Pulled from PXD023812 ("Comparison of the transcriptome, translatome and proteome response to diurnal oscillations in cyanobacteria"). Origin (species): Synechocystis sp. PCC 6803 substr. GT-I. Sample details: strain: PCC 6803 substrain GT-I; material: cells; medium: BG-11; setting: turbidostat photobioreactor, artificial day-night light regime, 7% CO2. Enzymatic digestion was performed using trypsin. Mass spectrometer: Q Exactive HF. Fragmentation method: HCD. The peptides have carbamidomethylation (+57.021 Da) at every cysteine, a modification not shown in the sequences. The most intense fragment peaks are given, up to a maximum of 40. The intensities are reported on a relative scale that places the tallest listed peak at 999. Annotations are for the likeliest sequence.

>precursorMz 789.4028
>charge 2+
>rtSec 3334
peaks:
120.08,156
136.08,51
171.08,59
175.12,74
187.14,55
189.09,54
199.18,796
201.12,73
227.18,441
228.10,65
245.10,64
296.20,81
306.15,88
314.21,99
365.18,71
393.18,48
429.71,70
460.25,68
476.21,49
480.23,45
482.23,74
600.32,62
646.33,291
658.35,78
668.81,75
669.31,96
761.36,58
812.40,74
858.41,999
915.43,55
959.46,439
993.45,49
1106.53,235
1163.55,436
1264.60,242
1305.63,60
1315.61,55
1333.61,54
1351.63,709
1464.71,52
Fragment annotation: y1 175.12, y4 460.25, y5 646.33, y6 761.36, y7 858.41, y7^2 429.71, y8 959.46, y8^2 480.23, y9 1106.53, y10 1163.55, y11 1264.60, y12 1351.63, y13 1464.71, b2 227.18, b3 314.21, y12-H2O 1333.61, b3-H2O 296.20, a2 199.18, int. ST-H2O 171.08, int. ST 189.09, int. LS 201.12, int. TGF 306.15, int. STGF 393.18, immonium F 120.08
Sequence: ILSTGFTPDWS[+27.9949]LGR (probable, 85%)
Theoretical neutral mass: 1576.7886 Da | Intensity explained: 85% | Bonds covered: 11 of 13 | Species: Synechocystis sp. | Precursor neutral mass: 1576.791 Da | Residues whose order the peaks leave open: S11-G13